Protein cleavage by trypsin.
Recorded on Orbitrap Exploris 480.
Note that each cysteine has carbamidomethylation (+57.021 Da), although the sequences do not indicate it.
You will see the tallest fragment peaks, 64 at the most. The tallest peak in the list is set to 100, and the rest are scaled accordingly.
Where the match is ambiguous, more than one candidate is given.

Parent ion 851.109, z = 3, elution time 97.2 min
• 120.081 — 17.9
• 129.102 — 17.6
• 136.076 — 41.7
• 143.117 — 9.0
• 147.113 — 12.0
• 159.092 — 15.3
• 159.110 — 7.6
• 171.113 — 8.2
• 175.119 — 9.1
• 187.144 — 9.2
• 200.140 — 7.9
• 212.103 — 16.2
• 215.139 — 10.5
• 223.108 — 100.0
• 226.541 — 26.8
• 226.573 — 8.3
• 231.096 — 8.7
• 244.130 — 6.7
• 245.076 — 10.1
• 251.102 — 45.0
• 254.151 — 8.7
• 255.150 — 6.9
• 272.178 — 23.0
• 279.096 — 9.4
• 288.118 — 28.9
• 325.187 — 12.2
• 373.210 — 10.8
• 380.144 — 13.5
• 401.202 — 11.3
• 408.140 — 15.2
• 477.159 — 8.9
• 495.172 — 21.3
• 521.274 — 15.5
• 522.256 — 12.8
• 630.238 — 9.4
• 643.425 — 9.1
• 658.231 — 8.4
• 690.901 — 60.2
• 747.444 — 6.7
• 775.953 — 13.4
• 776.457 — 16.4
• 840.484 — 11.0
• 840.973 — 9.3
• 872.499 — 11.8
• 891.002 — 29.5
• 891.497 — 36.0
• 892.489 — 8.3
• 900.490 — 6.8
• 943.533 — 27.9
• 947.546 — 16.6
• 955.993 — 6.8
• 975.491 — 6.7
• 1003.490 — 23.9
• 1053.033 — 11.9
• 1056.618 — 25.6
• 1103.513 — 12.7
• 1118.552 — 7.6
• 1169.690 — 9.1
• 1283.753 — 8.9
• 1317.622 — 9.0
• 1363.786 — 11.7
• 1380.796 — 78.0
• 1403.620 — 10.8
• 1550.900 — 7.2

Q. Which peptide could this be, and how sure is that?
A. SYEDYITEGLPNLLANDRINLK
Chance of being right: 99%

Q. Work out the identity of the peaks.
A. 129.102 (y1-H2O); 136.076 (Y immonium); 143.117 (int. GL-CO); 147.113 (y1); 171.113 (int. GL); 187.144 (int. IT-CO); 212.103 (int. PN); 215.139 (int. IT); 223.108 (a2); 231.096 (int. TE); 245.076 (int. ED); 251.102 (b2); 279.096 (int. DY); 288.118 (int. TEG); 325.187 (int. LPN); 380.144 (b3); 401.202 (int. ITEG); 408.140 (int. YED); 477.159 (b4-H2O); 495.172 (b4); 630.238 (a5); 643.425 (y5); 658.231 (b5); 690.901 (y12++); 747.444 (y13++); 775.953 (y14++); 776.457 (y14++ isotope); 840.484 (y15++); 872.499 (y7); 891.002 (y16++); 891.497 (y16++ isotope); 943.533 (y8); 947.546 (y17++); 1056.618 (y9); 1169.690 (y10); 1283.753 (y11); 1380.796 (y12); 1550.900 (y14)

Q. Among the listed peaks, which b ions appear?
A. b2, b3, b4 and b5.

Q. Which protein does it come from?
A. Heat-inducible transcription repressor HrcA (hrcA, H9UEI4), residues 237 to 258.

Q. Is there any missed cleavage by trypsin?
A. After R18; 1 in total.